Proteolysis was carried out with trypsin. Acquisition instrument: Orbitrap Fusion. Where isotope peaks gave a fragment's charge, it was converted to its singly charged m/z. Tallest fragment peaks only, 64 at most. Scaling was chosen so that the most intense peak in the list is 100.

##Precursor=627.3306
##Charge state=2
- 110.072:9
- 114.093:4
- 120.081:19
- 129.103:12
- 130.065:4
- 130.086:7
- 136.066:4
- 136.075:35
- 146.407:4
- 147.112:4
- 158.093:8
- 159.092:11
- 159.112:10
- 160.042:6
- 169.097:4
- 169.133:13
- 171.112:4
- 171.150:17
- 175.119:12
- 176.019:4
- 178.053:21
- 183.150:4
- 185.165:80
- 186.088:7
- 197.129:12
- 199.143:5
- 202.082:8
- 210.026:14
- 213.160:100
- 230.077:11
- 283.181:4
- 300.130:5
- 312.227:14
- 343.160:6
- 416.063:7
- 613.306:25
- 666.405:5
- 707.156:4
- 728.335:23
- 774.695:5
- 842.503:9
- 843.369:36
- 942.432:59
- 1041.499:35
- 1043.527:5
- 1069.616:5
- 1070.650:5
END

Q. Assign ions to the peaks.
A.
175.119: y1
613.306: y5
728.335: y6
843.369: y7
942.432: y8
1041.499: y9
213.160: b2
312.227: b3
158.093: y1-NH3
185.165: a2
171.150: internal VV-CO
199.143: internal VV
120.081: Imm-F

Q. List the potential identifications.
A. VLVVDDSGFFR, confident, 99%